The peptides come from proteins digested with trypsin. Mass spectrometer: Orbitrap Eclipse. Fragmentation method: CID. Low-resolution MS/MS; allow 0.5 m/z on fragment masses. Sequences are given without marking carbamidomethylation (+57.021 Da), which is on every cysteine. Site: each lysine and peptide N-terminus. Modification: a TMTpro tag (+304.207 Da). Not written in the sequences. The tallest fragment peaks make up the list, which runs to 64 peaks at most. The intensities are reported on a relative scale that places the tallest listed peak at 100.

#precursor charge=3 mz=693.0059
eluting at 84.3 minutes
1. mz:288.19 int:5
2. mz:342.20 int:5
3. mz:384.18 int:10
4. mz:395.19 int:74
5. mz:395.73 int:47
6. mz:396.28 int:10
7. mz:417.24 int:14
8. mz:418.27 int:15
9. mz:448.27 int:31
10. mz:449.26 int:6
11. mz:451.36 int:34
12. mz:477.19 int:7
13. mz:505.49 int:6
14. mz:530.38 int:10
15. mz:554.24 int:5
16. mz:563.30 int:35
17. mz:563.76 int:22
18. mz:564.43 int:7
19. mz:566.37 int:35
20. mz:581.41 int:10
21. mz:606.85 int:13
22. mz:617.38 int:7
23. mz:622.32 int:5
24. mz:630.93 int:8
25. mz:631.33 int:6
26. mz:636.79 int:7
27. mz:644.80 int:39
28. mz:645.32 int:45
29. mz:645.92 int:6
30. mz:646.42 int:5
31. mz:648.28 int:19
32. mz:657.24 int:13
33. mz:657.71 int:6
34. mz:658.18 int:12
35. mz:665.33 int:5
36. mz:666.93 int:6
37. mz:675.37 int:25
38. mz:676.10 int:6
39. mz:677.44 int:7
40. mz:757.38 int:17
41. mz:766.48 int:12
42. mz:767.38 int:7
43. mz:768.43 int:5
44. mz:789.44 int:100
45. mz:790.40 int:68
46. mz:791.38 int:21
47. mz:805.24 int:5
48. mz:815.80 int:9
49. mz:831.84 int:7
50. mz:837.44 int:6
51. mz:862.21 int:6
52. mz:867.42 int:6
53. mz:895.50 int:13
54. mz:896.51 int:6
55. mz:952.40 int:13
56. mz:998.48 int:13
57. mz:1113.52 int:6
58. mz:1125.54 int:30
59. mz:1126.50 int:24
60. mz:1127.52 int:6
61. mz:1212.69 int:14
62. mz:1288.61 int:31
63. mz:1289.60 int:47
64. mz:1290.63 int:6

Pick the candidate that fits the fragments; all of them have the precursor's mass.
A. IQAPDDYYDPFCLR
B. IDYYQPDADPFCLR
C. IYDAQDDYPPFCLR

Candidate C. Match counts for b and y ions: 5 for A, 3 for B and 12 for C.

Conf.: 99%
Peaks accounted for:
y2: 288.19
y3: 448.27
y6: 789.44
y6(2+): 395.19
y7: 952.40
b1: 418.27
b2: 581.41
b4(2+): 384.18
b5: 895.50
b7: 1125.54
b7(2+): 563.30
b8: 1288.61
b8(2+): 644.80
b11(2+): 815.80
y5-17: 675.37
b7-18(2+): 554.24
y3 iso1: 449.26
b5 iso1: 896.51
b7 iso1: 1126.50